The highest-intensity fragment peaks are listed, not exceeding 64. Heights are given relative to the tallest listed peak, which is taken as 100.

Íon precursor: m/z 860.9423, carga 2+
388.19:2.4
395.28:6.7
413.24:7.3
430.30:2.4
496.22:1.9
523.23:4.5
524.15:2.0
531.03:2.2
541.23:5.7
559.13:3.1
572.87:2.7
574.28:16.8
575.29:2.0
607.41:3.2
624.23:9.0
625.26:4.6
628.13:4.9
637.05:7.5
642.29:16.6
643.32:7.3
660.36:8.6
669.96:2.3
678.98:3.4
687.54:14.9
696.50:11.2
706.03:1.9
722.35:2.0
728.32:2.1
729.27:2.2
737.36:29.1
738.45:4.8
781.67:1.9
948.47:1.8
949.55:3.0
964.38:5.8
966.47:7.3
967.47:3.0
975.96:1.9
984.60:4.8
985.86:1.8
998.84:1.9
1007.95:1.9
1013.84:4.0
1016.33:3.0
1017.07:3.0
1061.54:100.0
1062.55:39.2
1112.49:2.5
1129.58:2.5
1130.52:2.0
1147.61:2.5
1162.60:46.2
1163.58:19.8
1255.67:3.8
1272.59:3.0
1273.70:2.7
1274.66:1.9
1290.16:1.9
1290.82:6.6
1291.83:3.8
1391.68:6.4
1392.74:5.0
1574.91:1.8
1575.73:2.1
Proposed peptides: {"ETVTQTPNIYGEQIK": 0.99}
Modifications: none
Monoisotopic mass: 1719.8679 Da
Mass error: +1.2 ppm
Share of listed intensity explained: 74%
Bonds covered: 7 of 14
Precursor neutral mass: 1719.870 Da
Order not shown by the fragments: E1-V3, T4-Q5, N8-I9, G11-E12, Q13-K15
Identified fragments:
  388.19 y3
  574.28 y5
  737.36 y6
  964.38 y8
  1061.54 y9
  1162.60 y10
  1391.68 y12
  696.50 y12^2
  559.13 b5
  660.36 b6
  984.60 b9
  1147.61 b10
  1272.59 y11-18
  687.54 y12-18^2
  413.24 b4-18
  541.23 b5-18
  642.29 b6-18
  966.47 b9-18
  1129.58 b10-18
  575.29 y5+i
  738.45 y6+i
  1062.55 y9+i
  1163.58 y10+i
  1392.74 y12+i

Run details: Sample details: organism: Bdellovibrio bacteriovorus; material: cells; extract: sucrose gradient top fraction (soluble cytosolic proteins); method: LTQ Orbitrap Velos, CID, 120 min stepped gradient. Digestion was done with trypsin. Fragment ions were generated by CID. Fragments were measured at unit resolution, so match them within 0.5 m/z.